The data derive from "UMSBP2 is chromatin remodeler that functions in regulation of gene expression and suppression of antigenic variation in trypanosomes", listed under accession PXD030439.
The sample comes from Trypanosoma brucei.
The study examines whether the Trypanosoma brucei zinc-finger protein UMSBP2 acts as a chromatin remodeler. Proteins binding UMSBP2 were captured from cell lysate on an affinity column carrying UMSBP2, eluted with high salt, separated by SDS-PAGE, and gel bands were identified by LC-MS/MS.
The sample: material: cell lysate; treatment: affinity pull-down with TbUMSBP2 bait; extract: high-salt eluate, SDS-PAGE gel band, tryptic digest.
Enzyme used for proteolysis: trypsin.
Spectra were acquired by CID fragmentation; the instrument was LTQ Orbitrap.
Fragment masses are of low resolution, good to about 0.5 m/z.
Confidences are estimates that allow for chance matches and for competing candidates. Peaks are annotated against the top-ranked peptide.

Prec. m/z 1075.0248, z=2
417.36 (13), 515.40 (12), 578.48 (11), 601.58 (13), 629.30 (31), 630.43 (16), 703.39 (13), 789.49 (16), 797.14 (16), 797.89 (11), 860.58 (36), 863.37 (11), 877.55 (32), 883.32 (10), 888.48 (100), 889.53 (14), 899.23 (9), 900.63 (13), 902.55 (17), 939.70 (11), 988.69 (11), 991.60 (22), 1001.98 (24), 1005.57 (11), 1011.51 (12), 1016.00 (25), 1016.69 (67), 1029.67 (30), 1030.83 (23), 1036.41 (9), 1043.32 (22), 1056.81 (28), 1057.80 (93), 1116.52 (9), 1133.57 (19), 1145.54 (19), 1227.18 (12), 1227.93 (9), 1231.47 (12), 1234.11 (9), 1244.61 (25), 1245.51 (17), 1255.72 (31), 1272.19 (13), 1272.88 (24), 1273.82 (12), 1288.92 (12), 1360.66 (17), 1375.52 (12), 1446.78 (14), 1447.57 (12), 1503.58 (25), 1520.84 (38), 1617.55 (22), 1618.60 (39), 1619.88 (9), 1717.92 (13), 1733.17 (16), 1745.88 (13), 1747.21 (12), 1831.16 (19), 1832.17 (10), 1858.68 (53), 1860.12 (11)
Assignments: 703.39 = y7; 877.55 = y8; 1005.57 = y9; 1133.57 = y11; 1360.66 = y13; 1520.84 = y14; 1619.88 = y15; 417.36 = b3; 629.30 = b5; 789.49 = b6; 888.48 = b7; 1016.69 = b8; 1446.78 = b12; 1503.58 = b13; 1745.88 = b15; 1858.68 = b16; 515.40 = y5-NH3; 1255.72 = b11-NH3; 860.58 = a7 or y8-NH3; 1116.52 = y11-NH3 or a10; 1244.61 = y12-NH3 or a11; 630.43 = b5 isotope; 889.53 = b7 isotope
Proposed peptides:
1) MREIVC[Carbamidomethyl]VQAGQC[Propionamide]GNQIGSK	fairly high
Calculated monoisotopic mass: 2148.0238 Da
Error: +5.2 ppm
Protein match: Tubulin beta chain (TB927.1.2330, Q4GYY6)
Location: 1-19
Order not fixed by the main ion series: M1-E3, A9-G10, N14-Q15, G17-K19